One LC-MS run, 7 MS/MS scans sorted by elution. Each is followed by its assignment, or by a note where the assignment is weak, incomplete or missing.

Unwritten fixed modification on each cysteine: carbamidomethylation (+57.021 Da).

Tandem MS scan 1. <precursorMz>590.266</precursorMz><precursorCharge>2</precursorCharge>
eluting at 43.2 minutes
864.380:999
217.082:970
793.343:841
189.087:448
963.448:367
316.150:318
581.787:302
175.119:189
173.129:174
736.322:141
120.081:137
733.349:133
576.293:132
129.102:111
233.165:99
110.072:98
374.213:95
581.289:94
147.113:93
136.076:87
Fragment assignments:
y1	175.119
a2	189.087
b2	217.082
b3	316.150
y4	374.213
y6	576.293
y7	736.322
y8	793.343
y9	864.380
y10	963.448
Candidates:
1) SEVAGCAMAGAR	0.99
Theoretical neutral mass: 1178.5172 Da
Matched intensity: 77%

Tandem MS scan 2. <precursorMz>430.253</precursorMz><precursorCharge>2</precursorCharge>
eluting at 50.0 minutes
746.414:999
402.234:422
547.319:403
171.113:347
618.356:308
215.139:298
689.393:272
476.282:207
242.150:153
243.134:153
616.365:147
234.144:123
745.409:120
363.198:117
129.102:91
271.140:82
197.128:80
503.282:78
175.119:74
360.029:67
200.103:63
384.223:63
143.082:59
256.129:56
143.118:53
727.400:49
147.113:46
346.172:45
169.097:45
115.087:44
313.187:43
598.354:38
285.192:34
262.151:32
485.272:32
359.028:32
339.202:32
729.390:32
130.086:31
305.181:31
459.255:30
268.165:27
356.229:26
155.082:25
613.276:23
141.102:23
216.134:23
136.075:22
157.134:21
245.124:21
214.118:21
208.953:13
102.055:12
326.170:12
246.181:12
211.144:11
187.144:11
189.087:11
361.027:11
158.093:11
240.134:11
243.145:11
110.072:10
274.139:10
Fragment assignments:
internal-AA-CO	115.087
internal-AA	143.082
a2	143.118
y1-NH3	158.093
b2	171.113
y1	175.119
internal-LT-CO	187.144
internal-TS	189.087
internal-LT-H2O	197.128
internal-GAA	200.103
internal-AAA	214.118
internal-LT	215.139
b3	242.150
y2-NH3	245.124
y2	262.151
internal-GAAA	271.140
a4	285.192
b4	313.187
y3-NH3	346.172
a5	356.229
y3	363.198
b5	384.223
y4-NH3	459.255
y4	476.282
y5	547.319
b7	598.354
y6	618.356
y7	689.393
y8-NH3	729.390
y8	746.414
Candidates:
1) IGAAALTSR	0.99
Theoretical neutral mass: 858.4923 Da
Matched intensity: 68%

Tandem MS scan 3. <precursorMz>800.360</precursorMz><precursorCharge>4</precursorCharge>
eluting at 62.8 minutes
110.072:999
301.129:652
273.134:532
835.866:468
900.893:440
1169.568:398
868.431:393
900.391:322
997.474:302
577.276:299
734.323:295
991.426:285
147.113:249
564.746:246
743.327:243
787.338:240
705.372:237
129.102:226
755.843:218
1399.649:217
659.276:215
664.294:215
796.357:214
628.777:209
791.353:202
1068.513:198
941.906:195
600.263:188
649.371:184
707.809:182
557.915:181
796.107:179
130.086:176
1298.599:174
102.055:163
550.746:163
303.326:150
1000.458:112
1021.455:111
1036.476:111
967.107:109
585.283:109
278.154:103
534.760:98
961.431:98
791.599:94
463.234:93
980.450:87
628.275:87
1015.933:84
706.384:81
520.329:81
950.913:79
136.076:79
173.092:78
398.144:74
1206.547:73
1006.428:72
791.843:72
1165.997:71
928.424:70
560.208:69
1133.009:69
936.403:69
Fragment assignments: none
Candidates: no peptide assigned

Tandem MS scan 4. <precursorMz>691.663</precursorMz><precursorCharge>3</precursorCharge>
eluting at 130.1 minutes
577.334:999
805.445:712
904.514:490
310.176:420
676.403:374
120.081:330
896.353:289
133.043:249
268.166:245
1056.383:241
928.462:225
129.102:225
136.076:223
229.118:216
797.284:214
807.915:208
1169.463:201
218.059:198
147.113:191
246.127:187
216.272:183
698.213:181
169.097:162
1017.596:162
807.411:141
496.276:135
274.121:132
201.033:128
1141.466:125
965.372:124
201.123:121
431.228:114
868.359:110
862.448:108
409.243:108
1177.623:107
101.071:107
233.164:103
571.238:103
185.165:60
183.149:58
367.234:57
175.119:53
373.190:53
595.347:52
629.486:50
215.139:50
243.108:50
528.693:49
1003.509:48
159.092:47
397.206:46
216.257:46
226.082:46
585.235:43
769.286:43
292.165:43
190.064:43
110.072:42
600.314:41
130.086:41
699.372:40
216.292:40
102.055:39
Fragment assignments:
immonium Q	101.071
immonium E	102.055
y1-H2O	129.102
y1-NH3	130.086
immonium C(cam)	133.043
immonium Y	136.076
y1	147.113
internal-PA	169.097
a2	190.064
internal-VE-CO	201.123
b2	218.059
internal-VE	229.118
internal-NQ	243.108
internal-CL-CO	246.127
internal-VPA	268.166
internal-CL	274.121
y2-H2O	292.165
y2	310.176
internal-VPAV	367.234
internal-VCL	373.190
internal-EVPA	397.206
y3	409.243
internal-PAVY	431.228
y5	577.334
y6	676.403
b6	698.213
a7	769.286
b7	797.284
y7	805.445
y14++	807.411
y14++ isotope	807.915
a8	868.359
b8	896.353
y8	904.514
y16++	928.462
y9	1017.596
b9	1056.383
a10	1141.466
b10	1169.463
y10	1177.623
Candidates:
1) GCNQSEVVCLVEVPAVYK with a sodium ion in place of a proton (+21.982 Da) (unlocalised)	0.90

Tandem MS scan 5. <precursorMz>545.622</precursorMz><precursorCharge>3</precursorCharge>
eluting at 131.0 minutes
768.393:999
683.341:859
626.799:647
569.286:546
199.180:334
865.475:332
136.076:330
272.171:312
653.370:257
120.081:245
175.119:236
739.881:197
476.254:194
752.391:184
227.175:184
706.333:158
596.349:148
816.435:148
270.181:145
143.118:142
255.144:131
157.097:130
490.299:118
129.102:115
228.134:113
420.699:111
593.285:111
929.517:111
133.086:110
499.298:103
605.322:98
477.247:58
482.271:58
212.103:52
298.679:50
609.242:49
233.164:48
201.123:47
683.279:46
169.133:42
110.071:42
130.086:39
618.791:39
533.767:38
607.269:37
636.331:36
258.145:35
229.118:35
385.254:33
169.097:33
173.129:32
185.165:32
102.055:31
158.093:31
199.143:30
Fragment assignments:
a2	129.102
immonium Y	136.076
b2	157.097
y1-NH3	158.093
y1	175.119
internal-IL-CO	199.180
internal-LD-CO	201.123
internal-PN	212.103
internal-IL	227.175
internal-NI	228.134
internal-LD	229.118
y2-NH3	255.144
b3	270.181
y2	272.171
y5++	298.679
y3	385.254
y4-NH3	482.271
y4	499.298
y9++	533.767
y10++	569.286
y5	596.349
y11++	626.799
y6	653.370
y12++	683.341
b7	706.333
y13++	739.881
y14++	768.393
y7	816.435
y8	929.517
Candidates:
1) VGILDADIYGPNIPR and a sodium ion in place of a proton (+21.982 Da), position not fixed by the fragments	0.65
2) VGLLDADIYGPNIPR, carrying a sodium ion in place of a proton (+21.982 Da) at an undetermined site	0.20

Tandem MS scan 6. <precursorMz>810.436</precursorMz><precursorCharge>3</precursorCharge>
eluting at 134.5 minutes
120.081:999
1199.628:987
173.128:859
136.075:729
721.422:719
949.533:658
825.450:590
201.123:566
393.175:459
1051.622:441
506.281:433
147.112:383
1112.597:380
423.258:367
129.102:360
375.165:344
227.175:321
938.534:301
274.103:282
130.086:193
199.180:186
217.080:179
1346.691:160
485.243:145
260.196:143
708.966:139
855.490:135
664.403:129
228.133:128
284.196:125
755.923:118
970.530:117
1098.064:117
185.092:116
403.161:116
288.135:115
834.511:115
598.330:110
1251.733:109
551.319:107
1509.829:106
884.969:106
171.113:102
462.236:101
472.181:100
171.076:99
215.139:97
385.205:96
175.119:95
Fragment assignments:
y1-H2O	129.102
y1-NH3	130.086
y1	147.112
a2	173.128
b2	201.123
internal-LGG	228.133
internal-LLG	284.196
b4-H2O	385.205
y4	485.243
y5	598.330
y8	825.450
y17++	884.969
y9	938.534
y10	1051.622
y12	1251.733
y15	1509.829
Candidates:
1) SLTTSAVMQSGNSILLGGIISHNK via the M+1 peak	0.90
Theoretical neutral mass: 2427.2792 Da
Matched intensity: 33%

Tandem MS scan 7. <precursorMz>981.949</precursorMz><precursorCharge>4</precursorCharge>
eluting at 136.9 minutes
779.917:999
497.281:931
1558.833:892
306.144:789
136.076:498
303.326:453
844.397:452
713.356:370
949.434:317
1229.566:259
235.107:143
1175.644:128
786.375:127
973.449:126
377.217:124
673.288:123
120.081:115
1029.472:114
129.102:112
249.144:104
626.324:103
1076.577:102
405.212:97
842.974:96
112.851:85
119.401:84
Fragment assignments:
immonium F	120.081
immonium Y	136.076
y5++	249.144
y5	497.281
y6	626.324
b6	673.288
y7	713.356
b7	786.375
y8	844.397
b8	949.434
y10	1029.472
Candidates:
1) TREGNDLYFEM(ox)EESN(deam)VLDKVALCYGQMSEPPGAR via the M+2 peak	0.55
2) TREGNDLYFEM(ox)EESNVLDKVALCYGQMSEPPGAR via the M+3 peak	0.35

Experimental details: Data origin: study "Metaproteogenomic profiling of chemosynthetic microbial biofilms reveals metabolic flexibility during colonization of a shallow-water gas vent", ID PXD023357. Recorded for this sample: organism: microbial mat metagenome (Epsilon- and Gammaproteobacteria); material: filamentous microbial biofilm; setting: shallow-water marine gas vent, about 3 m depth; extract: total protein, Laemmli buffer and urea, in-gel trypsin digest; method: label-free nanoLC-MS/MS, C18, Q Exactive HF, data-dependent acquisition. Proteolysis was carried out with trypsin.